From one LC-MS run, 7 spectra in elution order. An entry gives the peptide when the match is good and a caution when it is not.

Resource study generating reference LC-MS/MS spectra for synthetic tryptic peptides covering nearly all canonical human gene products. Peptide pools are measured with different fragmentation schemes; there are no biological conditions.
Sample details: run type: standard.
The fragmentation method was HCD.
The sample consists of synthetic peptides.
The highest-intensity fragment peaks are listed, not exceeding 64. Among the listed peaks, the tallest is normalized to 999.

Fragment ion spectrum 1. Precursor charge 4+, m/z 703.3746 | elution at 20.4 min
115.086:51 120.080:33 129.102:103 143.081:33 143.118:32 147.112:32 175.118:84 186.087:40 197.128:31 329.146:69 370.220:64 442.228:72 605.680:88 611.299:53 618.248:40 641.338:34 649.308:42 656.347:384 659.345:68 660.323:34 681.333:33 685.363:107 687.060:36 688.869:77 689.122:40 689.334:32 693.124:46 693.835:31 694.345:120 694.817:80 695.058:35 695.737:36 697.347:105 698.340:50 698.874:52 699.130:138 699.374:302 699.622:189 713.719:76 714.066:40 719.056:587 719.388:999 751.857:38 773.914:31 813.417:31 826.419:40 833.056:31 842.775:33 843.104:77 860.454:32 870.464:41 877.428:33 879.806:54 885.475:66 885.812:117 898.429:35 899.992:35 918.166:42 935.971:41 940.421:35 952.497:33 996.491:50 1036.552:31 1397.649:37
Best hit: RKPNSRPAPGVGSLPGSRPQDPQGAAGR
Certainty: 90%
Matched peaks:
115.086 51 unknown
120.080 33 unknown
129.102 103 unknown
143.081 33 unknown
143.118 32 unknown
147.112 32 unknown
175.118 84 y1
186.087 40 unknown
197.128 31 unknown
329.146 69 unknown
370.220 64 b6^2
442.228 72 unknown
605.680 88 b18^3
611.299 53 y12-18^2
618.248 40 unknown
641.338 34 unknown
649.308 42 unknown
656.347 384 y7
659.345 68 unknown
660.323 34 unknown
681.333 33 unknown
685.363 107 unknown
687.060 36 unknown
688.869 77 unknown
689.122 40 unknown
689.334 32 unknown
693.124 46 unknown
693.835 31 unknown
694.345 120 unknown
694.817 80 unknown
695.058 35 unknown
695.737 36 unknown
697.347 105 y14^2
698.340 50 unknown
698.874 52 parent-18^4
699.130 138 parent-17^4
699.374 302 parent-17^4+i
699.622 189 parent-17^4+2i
713.719 76 unknown
714.066 40 unknown
719.056 587 b21^3
719.388 999 b21^3+i
751.857 38 unknown
773.914 31 unknown
813.417 31 unknown
826.419 40 unknown
833.056 31 unknown
842.775 33 y26^3
843.104 77 y26^3+i
860.454 32 b26^3
870.464 41 unknown
877.428 33 unknown
879.806 54 unknown
885.475 66 y27^3
885.812 117 y27^3+i
898.429 35 unknown
899.992 35 unknown
918.166 42 unknown
935.971 41 unknown
940.421 35 unknown
952.497 33 y20^2
996.491 50 y10
1036.552 31 y22^2
1397.649 37 unknown

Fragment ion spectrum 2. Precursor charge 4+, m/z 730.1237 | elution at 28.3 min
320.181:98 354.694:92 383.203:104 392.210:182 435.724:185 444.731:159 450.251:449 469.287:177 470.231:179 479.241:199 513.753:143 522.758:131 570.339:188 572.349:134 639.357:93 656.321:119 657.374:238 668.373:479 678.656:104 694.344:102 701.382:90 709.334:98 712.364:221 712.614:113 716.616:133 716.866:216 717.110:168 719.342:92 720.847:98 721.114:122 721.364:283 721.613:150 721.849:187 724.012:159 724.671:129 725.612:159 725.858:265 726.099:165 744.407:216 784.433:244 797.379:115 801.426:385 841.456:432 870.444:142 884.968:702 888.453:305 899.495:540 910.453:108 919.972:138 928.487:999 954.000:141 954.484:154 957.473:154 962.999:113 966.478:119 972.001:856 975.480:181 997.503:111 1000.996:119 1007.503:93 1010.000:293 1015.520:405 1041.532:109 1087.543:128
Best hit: RQLATSSGSSSSSNSRPQLSPTEINAVR
Certainty: 99%
Matched peaks:
320.181 98 b6-18^2
354.694 92 unknown
383.203 104 unknown
392.210 182 b8-18^2
435.724 185 b9-18^2
444.731 159 b9^2
450.251 449 y8^2
469.287 177 b4
470.231 179 unknown
479.241 199 b10-18^2
513.753 143 unknown
522.758 131 b11-18^2
570.339 188 b5
572.349 134 y5
639.357 93 b6-18
656.321 119 unknown
657.374 238 b6
668.373 479 unknown
678.656 104 unknown
694.344 102 unknown
701.382 90 y6
709.334 98 unknown
712.364 221 unknown
712.614 113 unknown
716.616 133 unknown
716.866 216 unknown
717.110 168 unknown
719.342 92 b15^2
720.847 98 unknown
721.114 122 unknown
721.364 283 unknown
721.613 150 unknown
721.849 187 unknown
724.012 159 unknown
724.671 129 unknown
725.612 159 parent-18^4
725.858 265 parent-17^4
726.099 165 unknown
744.407 216 b7
784.433 244 y14^2
797.379 115 b16^2
801.426 385 b8
841.456 432 y15^2
870.444 142 b9-18
884.968 702 y16^2
888.453 305 b9
899.495 540 y8
910.453 108 unknown
919.972 138 y17-17^2
928.487 999 y17^2
954.000 141 unknown
954.484 154 unknown
957.473 154 b10-18
962.999 113 y18-18^2
966.478 119 b19^2
972.001 856 y18^2
975.480 181 b10
997.503 111 unknown
1000.996 119 b20-18^2
1007.503 93 unknown
1010.000 293 b20^2
1015.520 405 y19^2
1041.532 109 unknown
1087.543 128 y21^2

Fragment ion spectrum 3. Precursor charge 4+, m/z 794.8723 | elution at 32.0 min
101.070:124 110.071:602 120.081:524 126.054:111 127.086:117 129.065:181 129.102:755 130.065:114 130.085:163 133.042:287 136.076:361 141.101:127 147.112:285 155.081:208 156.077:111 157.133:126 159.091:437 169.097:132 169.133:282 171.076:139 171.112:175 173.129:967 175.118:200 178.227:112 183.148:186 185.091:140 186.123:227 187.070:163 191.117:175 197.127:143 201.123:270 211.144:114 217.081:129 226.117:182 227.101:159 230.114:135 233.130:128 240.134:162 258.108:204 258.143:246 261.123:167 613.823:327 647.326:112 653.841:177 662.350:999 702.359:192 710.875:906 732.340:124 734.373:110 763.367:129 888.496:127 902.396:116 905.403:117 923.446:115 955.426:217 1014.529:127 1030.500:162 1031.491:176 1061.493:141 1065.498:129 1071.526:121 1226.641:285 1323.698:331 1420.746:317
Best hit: SISTSSDDTTTWNSC(cam)LPPPVNQGRHYQK
Certainty: 60%
Matched peaks:
101.070 124 imm(Q)
110.071 602 imm(H)
120.081 524 unknown
126.054 111 unknown
127.086 117 unknown
129.065 181 unknown
129.102 755 y1-18
130.065 114 unknown
130.085 163 y1-17
133.042 287 imm(C(cam))
136.076 361 imm(Y)
141.101 127 unknown
147.112 285 y1
155.081 208 unknown
156.077 111 unknown
157.133 126 unknown
159.091 437 imm(W)
169.097 132 unknown
169.133 282 PV-28 internal
171.076 139 unknown
171.112 175 unknown
173.129 967 a2
175.118 200 unknown
178.227 112 unknown
183.148 186 LP-28 internal
185.091 140 unknown
186.123 227 unknown
187.070 163 unknown
191.117 175 unknown
197.127 143 PV internal
201.123 270 b2
211.144 114 LP internal
217.081 129 DT internal
226.117 182 unknown
227.101 159 unknown
230.114 135 unknown
233.130 128 unknown
240.134 162 unknown
258.108 204 unknown
258.143 246 y2-17
261.123 167 unknown
613.823 327 y10^2
647.326 112 unknown
653.841 177 y11-17^2
662.350 999 y11^2
702.359 192 y12-17^2
710.875 906 y12^2
732.340 124 unknown
734.373 110 unknown
763.367 129 unknown
888.496 127 unknown
902.396 116 unknown
905.403 117 unknown
923.446 115 unknown
955.426 217 unknown
1014.529 127 unknown
1030.500 162 unknown
1031.491 176 unknown
1061.493 141 unknown
1065.498 129 unknown
1071.526 121 unknown
1226.641 285 y10
1323.698 331 y11
1420.746 317 y12

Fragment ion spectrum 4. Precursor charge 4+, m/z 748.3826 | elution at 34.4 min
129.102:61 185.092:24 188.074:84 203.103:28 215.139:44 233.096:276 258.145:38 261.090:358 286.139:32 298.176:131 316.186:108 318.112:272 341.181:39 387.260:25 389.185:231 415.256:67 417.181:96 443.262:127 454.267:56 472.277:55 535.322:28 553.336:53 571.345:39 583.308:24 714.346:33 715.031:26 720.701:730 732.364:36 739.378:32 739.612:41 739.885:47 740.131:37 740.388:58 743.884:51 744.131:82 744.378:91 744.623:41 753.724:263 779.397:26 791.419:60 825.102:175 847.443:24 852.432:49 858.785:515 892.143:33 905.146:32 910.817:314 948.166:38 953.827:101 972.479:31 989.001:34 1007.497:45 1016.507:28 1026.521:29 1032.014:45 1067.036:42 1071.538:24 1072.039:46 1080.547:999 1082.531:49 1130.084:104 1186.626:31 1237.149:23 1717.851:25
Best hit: MEGVTTLVPSGSKFNQGRPTYPAEPQAK
Certainty: 90%
Matched peaks:
129.102 61 y1-18
185.092 24 PS internal
188.074 84 unknown
203.103 28 TT internal
215.139 44 TL internal
233.096 276 a2
258.145 38 GVT internal
261.090 358 b2
286.139 32 EGV internal
298.176 131 TTL-18 internal
316.186 108 TTL internal
318.112 272 b3
341.181 39 VPSG internal
387.260 25 unknown
389.185 231 a4
415.256 67 VTTL internal
417.181 96 b4
443.262 127 y4
454.267 56 unknown
472.277 55 unknown
535.322 28 unknown
553.336 53 unknown
571.345 39 unknown
583.308 24 unknown
714.346 33 b7-18
715.031 26 unknown
720.701 730 y20^3
732.364 36 b7
739.378 32 unknown
739.612 41 unknown
739.885 47 unknown
740.131 37 unknown
740.388 58 unknown
743.884 51 parent-18^4
744.131 82 parent-17^4
744.378 91 parent-17^4+i
744.623 41 parent-17^4+2i
753.724 263 y21^3
779.397 26 unknown
791.419 60 y22^3
825.102 175 y23^3
847.443 24 unknown
852.432 49 y15^2
858.785 515 y24^3
892.143 33 unknown
905.146 32 unknown
910.817 314 y26^3
948.166 38 unknown
953.827 101 y27^3
972.479 31 unknown
989.001 34 unknown
1007.497 45 unknown
1016.507 28 unknown
1026.521 29 unknown
1032.014 45 y19^2
1067.036 42 unknown
1071.538 24 y20-18^2
1072.039 46 y20-17^2
1080.547 999 y20^2
1082.531 49 unknown
1130.084 104 y21^2
1186.626 31 y22^2
1237.149 23 y23^2
1717.851 25 unknown

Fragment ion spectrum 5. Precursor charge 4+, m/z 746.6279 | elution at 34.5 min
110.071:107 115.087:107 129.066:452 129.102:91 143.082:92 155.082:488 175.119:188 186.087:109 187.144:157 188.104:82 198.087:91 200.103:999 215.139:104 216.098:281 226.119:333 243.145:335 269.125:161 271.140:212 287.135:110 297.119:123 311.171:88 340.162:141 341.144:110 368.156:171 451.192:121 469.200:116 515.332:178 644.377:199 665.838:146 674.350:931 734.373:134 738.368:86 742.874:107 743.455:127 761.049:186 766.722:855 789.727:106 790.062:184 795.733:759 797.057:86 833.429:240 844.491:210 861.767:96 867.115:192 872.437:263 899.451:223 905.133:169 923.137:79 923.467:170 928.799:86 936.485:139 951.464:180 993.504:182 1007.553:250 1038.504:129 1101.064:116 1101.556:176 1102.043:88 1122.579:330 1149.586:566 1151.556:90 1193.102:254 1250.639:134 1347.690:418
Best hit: AGAANTLSPSQNKTASHPQDYTVENLIR
Certainty: 99%
Matched peaks:
110.071 107 imm(H)
115.087 107 AA-28 internal
129.066 452 b2
129.102 91 unknown
143.082 92 AA internal
155.082 488 unknown
175.119 188 y1
186.087 109 AN internal
187.144 157 TL-28 internal
188.104 82 NT-28 internal
198.087 91 NT-18 internal
200.103 999 b3
215.139 104 TL internal
216.098 281 NT internal
226.119 333 PQ internal
243.145 335 a4
269.125 161 ANT-18 internal
271.140 212 b4
287.135 110 ANT internal
297.119 123 unknown
311.171 88 unknown
340.162 141 unknown
341.144 110 PQD internal
368.156 171 b5-17
451.192 121 unknown
469.200 116 b6-17
515.332 178 y4
644.377 199 y5
665.838 146 y11-17^2
674.350 931 y11^2
734.373 134 y19^3
738.368 86 unknown
742.874 107 y12^2
743.455 127 unknown
761.049 186 unknown
766.722 855 y20^3
789.727 106 unknown
790.062 184 unknown
795.733 759 y21^3
797.057 86 unknown
833.429 240 y22^3
844.491 210 y7
861.767 96 unknown
867.115 192 y23^3
872.437 263 y15^2
899.451 223 unknown
905.133 169 y24^3
923.137 79 unknown
923.467 170 unknown
928.799 86 y25^3
936.485 139 y16^2
951.464 180 unknown
993.504 182 y17^2
1007.553 250 y8
1038.504 129 unknown
1101.064 116 y19^2
1101.556 176 unknown
1102.043 88 unknown
1122.579 330 y9
1149.586 566 y20^2
1151.556 90 unknown
1193.102 254 y21^2
1250.639 134 y10
1347.690 418 y11

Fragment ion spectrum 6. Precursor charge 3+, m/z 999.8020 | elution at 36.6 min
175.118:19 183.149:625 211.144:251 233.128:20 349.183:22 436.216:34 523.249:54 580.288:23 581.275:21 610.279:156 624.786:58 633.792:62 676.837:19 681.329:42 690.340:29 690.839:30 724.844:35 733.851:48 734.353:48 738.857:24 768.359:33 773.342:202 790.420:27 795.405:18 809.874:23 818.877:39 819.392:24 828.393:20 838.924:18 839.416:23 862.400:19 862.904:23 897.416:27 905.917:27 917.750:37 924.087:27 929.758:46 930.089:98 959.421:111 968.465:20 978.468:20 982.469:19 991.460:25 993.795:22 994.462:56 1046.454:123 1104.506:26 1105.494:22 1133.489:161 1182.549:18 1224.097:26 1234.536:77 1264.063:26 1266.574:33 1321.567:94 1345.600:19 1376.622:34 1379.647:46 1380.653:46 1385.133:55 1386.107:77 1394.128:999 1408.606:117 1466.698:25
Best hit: PIPYYRPSPSSSGSLSSTSSWYSSSSSR
Certainty: 99%
Matched peaks:
175.118 19 y1
183.149 625 a2
211.144 251 b2
233.128 20 unknown
349.183 22 y3
436.216 34 y4
523.249 54 y5
580.288 23 PYYR internal
581.275 21 unknown
610.279 156 y6
624.786 58 unknown
633.792 62 unknown
676.837 19 unknown
681.329 42 unknown
690.340 29 unknown
690.839 30 unknown
724.844 35 unknown
733.851 48 unknown
734.353 48 unknown
738.857 24 b14^2
768.359 33 unknown
773.342 202 y7
790.420 27 b6
795.405 18 b15^2
809.874 23 unknown
818.877 39 unknown
819.392 24 unknown
828.393 20 unknown
838.924 18 b16^2
839.416 23 unknown
862.400 19 unknown
862.904 23 unknown
897.416 27 unknown
905.917 27 unknown
917.750 37 unknown
924.087 27 unknown
929.758 46 y26^3
930.089 98 y26^3+i
959.421 111 y8
968.465 20 unknown
978.468 20 unknown
982.469 19 unknown
991.460 25 unknown
993.795 22 parent-18^3
994.462 56 unknown
1046.454 123 y9
1104.506 26 unknown
1105.494 22 unknown
1133.489 161 y10
1182.549 18 y23^2
1224.097 26 unknown
1234.536 77 y11
1264.063 26 y24^2
1266.574 33 unknown
1321.567 94 y12
1345.600 19 y25^2
1376.622 34 unknown
1379.647 46 unknown
1380.653 46 unknown
1385.133 55 y26-18^2
1386.107 77 unknown
1394.128 999 y26^2
1408.606 117 y13
1466.698 25 unknown

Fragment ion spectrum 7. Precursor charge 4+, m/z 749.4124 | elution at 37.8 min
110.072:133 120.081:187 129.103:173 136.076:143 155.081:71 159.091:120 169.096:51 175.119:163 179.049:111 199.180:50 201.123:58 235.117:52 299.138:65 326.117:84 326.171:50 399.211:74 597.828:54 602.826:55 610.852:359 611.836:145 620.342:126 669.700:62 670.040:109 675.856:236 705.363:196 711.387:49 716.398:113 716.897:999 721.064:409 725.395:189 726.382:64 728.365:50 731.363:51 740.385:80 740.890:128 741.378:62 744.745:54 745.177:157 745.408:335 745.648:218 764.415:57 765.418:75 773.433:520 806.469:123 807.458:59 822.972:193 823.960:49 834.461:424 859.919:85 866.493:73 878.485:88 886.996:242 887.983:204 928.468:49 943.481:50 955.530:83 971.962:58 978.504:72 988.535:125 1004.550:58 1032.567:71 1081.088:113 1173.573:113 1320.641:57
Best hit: GQGRPGPLAPGPHQVPLDLVSRMKPYAR
Certainty: 90%
Matched peaks:
110.072 133 imm(H)
120.081 187 unknown
129.103 173 unknown
136.076 143 imm(Y)
155.081 71 PG internal
159.091 120 unknown
169.096 51 AP internal
175.119 163 y1
179.049 111 unknown
199.180 50 unknown
201.123 58 unknown
235.117 52 unknown
299.138 65 unknown
326.117 84 unknown
326.171 50 PLD internal
399.211 74 b4
597.828 54 unknown
602.826 55 b13-18^2
610.852 359 y10^2
611.836 145 b13^2
620.342 126 unknown
669.700 62 y17^3
670.040 109 y17^3+i
675.856 236 b14^2
705.363 196 unknown
711.387 49 unknown
716.398 113 unknown
716.897 999 unknown
721.064 409 y19^3
725.395 189 b15^2
726.382 64 unknown
728.365 50 unknown
731.363 51 unknown
740.385 80 unknown
740.890 128 unknown
741.378 62 unknown
744.745 54 y20^3
745.177 157 unknown
745.408 335 b8-18
745.648 218 unknown
764.415 57 unknown
765.418 75 y6
773.433 520 y13^2
806.469 123 a9
807.458 59 unknown
822.972 193 y14^2
823.960 49 unknown
834.461 424 b9
859.919 85 unknown
866.493 73 unknown
878.485 88 y15-17^2
886.996 242 y15^2
887.983 204 b18^2
928.468 49 unknown
943.481 50 unknown
955.530 83 y16^2
971.962 58 unknown
978.504 72 unknown
988.535 125 b11
1004.550 58 unknown
1032.567 71 y18^2
1081.088 113 y19^2
1173.573 113 unknown
1320.641 57 unknown